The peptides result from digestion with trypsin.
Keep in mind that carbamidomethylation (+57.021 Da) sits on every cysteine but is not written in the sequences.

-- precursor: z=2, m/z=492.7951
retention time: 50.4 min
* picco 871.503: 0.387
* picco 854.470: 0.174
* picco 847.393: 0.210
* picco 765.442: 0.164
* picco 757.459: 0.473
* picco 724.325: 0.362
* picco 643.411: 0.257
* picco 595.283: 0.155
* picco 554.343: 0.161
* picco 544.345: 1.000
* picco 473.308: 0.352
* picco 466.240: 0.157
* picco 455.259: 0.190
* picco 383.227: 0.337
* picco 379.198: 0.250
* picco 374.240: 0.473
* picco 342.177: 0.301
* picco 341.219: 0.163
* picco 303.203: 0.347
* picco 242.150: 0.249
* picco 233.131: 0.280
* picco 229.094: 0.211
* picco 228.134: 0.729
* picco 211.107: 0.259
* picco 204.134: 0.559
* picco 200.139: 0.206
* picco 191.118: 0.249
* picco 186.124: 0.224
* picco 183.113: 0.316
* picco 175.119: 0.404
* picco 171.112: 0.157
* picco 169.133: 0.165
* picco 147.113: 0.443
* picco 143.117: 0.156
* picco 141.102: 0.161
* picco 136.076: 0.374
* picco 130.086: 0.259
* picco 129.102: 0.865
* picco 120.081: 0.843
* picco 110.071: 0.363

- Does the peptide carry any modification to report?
  No, nothing to report.

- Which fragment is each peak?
  y1 +K at 147.11; y2 +G at 204.13; y3 +V at 303.20; y4 +A at 374.24; y5 +V at 473.31; y6 +A at 544.35; y7 +V at 643.41; y8 +N at 757.46; y9 +N at 871.50; b2 +IN at 228.13; b3 +N at 342.18; y1-H2O at 129.10; y1-NH3 at 130.09; y2-H2O at 186.12; y9-NH3 at 854.47; b2-NH3 at 211.11; a2 at 200.14; int(VA-CO) at 143.12; int(VA) at 171.11; int(NN) at 229.09; int(AVA) at 242.15; int(VAVA) at 341.22

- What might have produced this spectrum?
  INNVAVAVGK [99%]

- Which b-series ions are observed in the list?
  b2 and b3.

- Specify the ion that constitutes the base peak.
  m/z 544.345, ion y6, the last 6 residues (AVAVGK), charge 1+.

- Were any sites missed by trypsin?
  No site was missed.